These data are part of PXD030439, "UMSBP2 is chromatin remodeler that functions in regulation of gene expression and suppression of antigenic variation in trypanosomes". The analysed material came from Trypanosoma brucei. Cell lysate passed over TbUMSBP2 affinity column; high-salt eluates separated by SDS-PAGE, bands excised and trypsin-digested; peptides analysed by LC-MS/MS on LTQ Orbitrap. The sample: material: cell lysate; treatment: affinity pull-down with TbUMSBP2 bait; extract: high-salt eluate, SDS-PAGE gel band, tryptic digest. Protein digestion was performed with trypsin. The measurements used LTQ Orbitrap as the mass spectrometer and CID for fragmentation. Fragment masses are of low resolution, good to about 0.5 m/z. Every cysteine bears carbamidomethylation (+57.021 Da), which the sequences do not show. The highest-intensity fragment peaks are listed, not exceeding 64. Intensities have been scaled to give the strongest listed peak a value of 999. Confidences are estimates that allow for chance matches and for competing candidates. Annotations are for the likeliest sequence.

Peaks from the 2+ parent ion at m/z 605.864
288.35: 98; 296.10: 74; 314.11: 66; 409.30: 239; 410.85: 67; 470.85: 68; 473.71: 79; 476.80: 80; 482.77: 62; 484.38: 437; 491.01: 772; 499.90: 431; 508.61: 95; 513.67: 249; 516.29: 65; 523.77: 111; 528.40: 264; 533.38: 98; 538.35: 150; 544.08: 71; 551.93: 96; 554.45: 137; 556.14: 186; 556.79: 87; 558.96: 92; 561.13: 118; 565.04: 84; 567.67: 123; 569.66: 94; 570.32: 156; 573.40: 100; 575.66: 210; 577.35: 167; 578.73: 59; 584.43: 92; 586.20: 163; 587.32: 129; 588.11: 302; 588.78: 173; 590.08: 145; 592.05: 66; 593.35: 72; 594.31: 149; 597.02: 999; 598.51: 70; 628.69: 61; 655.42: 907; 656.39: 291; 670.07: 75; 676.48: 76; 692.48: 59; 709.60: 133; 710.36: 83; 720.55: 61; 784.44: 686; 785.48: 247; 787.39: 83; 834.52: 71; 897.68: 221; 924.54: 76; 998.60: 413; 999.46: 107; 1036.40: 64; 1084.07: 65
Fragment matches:
mz,ion
288.35,y2+
484.38,y4+
598.51,y5+
655.42,y6+
784.44,y7+
897.68,y8+
998.60,y9+
499.90,y9++
314.11,b3+
491.01,y9-H2O++
296.10,b3-H2O+
409.30,b4-H2O+
538.35,b5-H2O+
528.40,a5+
597.02,parent-H2O++
656.39,y6+ iso1
785.48,y7+ iso1
999.46,y9+ iso1
Assignment: VLTLEGNPVLR (prob. 99%)
PTMs: none
Elemental formula: C54H95N15O16
Matched intensity: 57%
Bonds covered: 7 of 10
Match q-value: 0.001
Protein: Leucine-rich repeat protein (LRRP) (Tb10.70.0920, Q38B07)
Species: Trypanosoma brucei
Measured neutral mass: 1209.713 Da
Residues whose order the peaks leave open: V1-L2, P8-V9, L10-R11